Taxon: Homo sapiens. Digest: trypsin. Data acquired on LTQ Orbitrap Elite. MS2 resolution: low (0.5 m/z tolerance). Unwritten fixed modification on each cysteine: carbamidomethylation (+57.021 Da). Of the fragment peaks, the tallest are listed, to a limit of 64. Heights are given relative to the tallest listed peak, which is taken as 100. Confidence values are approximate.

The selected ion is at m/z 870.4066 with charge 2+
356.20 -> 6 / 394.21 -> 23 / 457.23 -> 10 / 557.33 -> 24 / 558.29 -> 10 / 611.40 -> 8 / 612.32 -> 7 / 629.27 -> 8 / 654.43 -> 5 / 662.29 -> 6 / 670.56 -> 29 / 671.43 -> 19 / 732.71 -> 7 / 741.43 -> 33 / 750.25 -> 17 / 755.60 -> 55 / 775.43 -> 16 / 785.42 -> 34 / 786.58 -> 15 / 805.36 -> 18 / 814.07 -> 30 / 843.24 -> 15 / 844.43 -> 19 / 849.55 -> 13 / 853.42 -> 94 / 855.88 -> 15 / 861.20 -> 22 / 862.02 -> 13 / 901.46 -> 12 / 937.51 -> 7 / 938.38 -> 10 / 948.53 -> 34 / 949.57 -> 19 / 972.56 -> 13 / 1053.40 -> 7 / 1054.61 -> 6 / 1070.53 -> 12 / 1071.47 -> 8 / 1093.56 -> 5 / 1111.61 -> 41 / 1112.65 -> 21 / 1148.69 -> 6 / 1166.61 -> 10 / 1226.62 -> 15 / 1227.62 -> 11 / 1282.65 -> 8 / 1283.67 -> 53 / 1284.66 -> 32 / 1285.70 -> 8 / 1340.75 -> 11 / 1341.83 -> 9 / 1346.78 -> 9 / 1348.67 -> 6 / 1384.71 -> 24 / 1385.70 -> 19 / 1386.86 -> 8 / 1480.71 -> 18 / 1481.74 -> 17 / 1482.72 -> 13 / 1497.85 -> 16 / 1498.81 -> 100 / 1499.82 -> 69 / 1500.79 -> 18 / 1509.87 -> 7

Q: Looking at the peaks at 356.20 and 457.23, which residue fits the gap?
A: A difference of 101.03 is observed; it matches threonine (T), residue mass 101.05.

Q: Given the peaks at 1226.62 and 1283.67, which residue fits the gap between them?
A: The residue mass of glycine (G) is 57.02, which matches the gap of 57.05.

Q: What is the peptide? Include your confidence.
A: IQNTGDYYDLYGGEK(+4) (secure, 99%)

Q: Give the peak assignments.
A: {"356.20": "b3", "394.21": "y4", "457.23": "b4", "557.33": "y5", "558.29": "y5 isotope", "611.40": "b6-H2O", "629.27": "b6", "670.56": "y6", "775.43": "b7-NH3", "785.42": "y7", "786.58": "y7 isotope", "814.07": "y14++", "937.51": "b8-H2O", "938.38": "b8-NH3", "948.53": "y8", "949.57": "y8 isotope", "1053.40": "b9-NH3", "1070.53": "b9", "1071.47": "b9 isotope", "1093.56": "y9-H2O", "1111.61": "y9", "1112.65": "y9 isotope", "1166.61": "b10-NH3", "1226.62": "y10", "1227.62": "y10 isotope", "1283.67": "y11", "1284.66": "y11 isotope", "1346.78": "b11", "1384.71": "y12", "1480.71": "y13-H2O", "1498.81": "y13", "1499.82": "y13 isotope"}

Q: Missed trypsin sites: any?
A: No missed sites.

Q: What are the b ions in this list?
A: b3, b4, b6, b9 and b11.

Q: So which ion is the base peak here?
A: Ion: y13. m/z: 1498.81. Corresponds to the last 13 residues (NTGDYYDLYGGEK), charge 1+.